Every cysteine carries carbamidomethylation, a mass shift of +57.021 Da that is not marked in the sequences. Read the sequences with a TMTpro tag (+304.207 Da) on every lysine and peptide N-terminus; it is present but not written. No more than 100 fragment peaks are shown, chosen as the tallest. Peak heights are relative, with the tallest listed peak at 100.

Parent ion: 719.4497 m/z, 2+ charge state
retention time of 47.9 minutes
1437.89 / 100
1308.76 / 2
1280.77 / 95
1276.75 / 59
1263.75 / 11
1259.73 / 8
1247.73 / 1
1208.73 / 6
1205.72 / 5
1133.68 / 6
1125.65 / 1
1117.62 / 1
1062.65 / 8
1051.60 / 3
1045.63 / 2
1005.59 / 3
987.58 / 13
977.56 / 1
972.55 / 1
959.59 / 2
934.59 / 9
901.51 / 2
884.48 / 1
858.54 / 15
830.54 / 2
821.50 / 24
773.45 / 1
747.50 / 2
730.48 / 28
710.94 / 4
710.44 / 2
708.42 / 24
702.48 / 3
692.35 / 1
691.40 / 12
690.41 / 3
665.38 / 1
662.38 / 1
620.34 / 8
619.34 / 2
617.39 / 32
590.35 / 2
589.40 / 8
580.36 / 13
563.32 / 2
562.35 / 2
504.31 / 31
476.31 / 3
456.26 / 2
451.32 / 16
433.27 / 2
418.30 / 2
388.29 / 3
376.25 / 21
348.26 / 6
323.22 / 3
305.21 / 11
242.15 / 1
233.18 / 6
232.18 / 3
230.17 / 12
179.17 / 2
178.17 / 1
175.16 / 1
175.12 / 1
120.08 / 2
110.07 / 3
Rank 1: AQIIQEK
Estimated probability: 35%
Not ruled out: AQLLQEK (prob. 30%); AQLIQEK (prob. 30%)
The sequence fits with Ile and with Leu.
Precursor neutral mass: 1436.885 Da
Peak annotations (first sequence): 242.15: int(QI), 305.21: tag ion, 348.26: a1, 376.25: b1, 451.32: y1, 476.31: a2, 504.31: b2, 562.35: y2-18, 580.36: y2, 589.40: a3, 617.39: b3, 690.41: y3-18, 691.40: y3-17, 702.48: a4, 708.42: y3, 710.44: precursor-18^2, 710.94: precursor-17^2, 730.48: b4, 821.50: y4, 830.54: a5, 858.54: b5, 934.59: y5, 959.59: a6, 987.58: b6, 1045.63: y6-17, 1062.65: y6, 1437.89: precursor

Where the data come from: The biological material was derived from Rattus norvegicus. Digestion protease: trypsin. Recorded on Q Exactive HF.